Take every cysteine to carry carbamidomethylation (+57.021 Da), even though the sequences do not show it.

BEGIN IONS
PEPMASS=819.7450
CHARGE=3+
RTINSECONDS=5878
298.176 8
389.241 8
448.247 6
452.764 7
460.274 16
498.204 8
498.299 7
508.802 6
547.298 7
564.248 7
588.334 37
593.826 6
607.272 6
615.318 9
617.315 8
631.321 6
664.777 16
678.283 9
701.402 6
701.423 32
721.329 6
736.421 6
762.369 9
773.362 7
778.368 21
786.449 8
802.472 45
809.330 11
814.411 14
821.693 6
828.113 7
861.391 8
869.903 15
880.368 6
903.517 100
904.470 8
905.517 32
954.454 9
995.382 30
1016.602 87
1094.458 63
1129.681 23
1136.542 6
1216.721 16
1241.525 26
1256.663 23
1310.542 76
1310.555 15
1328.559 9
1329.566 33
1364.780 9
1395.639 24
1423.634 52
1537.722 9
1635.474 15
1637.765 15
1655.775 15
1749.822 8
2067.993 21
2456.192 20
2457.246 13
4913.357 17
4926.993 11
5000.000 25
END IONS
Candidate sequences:
#1 ERYDNMADVFSIITTLQALEK (prob. 0.99)
Mods: none | Calculated mass: 2456.2257 Da | Explained intensity: 63% | Cleavages seen: 15 of 20 | Observed mass: 2456.213 Da | Residues the ladder does not order: E1-D4, L19-K21
What each peak is: y3 at 389.24 | y4 at 460.27 | b8++ at 498.20 | y9++ at 508.80 | b4 at 564.25 | y5 at 588.33 | b11++ at 664.78 | b5 at 678.28 | y6 at 701.42 | b12++ at 721.33 | y7 at 802.47 | b6 at 809.33 | b15-H2O++ at 869.90 | b7 at 880.37 | y8 at 903.52 | b8 at 995.38 | y9 at 1016.60 | b9 at 1094.46 | y10 at 1129.68 | y11 at 1216.72 | b10 at 1241.53 | b11-H2O at 1310.54 | b11 at 1328.56 | b12-H2O at 1423.63 | b13-NH3 at 1537.72 | b14-H2O at 1637.77 | b14 at 1655.78 | parent at 2457.25

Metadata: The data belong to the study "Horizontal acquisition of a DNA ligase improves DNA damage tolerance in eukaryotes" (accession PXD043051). Biological source: Adineta vaga. Sample details: material: whole animal soluble protein extract. The sample was digested using trypsin. The spectra were recorded on timsTOF Pro.